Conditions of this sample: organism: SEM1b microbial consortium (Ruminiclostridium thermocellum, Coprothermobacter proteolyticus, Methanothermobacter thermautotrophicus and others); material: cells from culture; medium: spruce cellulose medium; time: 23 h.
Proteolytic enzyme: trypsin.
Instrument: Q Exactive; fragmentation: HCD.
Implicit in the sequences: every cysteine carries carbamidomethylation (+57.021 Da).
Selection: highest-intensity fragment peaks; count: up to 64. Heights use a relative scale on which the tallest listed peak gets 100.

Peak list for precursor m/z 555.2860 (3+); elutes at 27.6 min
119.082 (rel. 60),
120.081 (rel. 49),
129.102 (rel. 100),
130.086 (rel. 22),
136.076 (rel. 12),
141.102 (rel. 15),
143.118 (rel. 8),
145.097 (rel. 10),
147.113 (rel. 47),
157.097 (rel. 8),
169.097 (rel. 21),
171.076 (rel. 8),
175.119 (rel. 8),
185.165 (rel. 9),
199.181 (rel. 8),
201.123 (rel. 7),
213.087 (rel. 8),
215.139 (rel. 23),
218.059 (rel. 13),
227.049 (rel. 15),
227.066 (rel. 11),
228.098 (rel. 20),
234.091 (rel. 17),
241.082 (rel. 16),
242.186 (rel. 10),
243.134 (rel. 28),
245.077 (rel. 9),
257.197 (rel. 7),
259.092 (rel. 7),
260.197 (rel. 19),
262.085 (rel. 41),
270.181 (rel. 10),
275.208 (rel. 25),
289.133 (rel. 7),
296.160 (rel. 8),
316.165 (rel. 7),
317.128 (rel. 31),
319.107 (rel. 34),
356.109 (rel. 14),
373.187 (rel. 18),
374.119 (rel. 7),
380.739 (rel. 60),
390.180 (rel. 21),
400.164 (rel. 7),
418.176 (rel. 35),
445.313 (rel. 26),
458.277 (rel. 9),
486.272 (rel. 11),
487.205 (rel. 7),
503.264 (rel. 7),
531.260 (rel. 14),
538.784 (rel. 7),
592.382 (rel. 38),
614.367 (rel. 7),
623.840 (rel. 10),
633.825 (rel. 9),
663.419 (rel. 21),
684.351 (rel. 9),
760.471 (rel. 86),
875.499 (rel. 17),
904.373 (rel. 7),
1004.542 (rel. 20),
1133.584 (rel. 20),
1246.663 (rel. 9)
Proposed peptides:
1. TCGVIEEDPAFGIKK (0.99)
PTMs: only the fixed ones
Formula: C73H118N18O24S
Error: +4.5 ppm
Intensity explained: 81%
Backbone bonds with an ion: 12 of 14
Protein's organism: Acetivibrio thermocellus
Residues the ladder does not order: T1-C2, G12-I13
Peak annotations: 120.081: F immonium; 129.102: y_1-H2O; 130.086: y_1-NH3; 141.102: int PA-CO; 147.113: y_1; 157.097: int GV; 169.097: int PA; 213.087: int DP; 215.139: int IE-CO; 218.059: int CG; 227.066: int ED-H2O; 234.091: a_2; 241.082: int EE-H2O; 242.186: int IK; 243.134: int IE; 245.077: int ED; 257.197: y_2-H2O; 259.092: int EE; 262.085: b_2; 270.181: int GVI; 275.208: y_2; 316.165: int PAF; 317.128: int CGV; 319.107: b_3; 356.109: int EED-H2O; 373.187: int PAFG; 374.119: int EED; 380.739: y_7^2+; 390.180: a_4; 400.164: b_4-H2O; 418.176: b_4; 445.313: y_4; 486.272: int PAFGI; 487.205: int IEED; 503.264: a_5; 531.260: b_5; 592.382: y_5; 614.367: int PAFGIK; 623.840: y_11^2+; 663.419: y_6; 760.471: y_7; 875.499: y_8; 904.373: b_8; 1004.542: y_9; 1133.584: y_10; 1246.663: y_11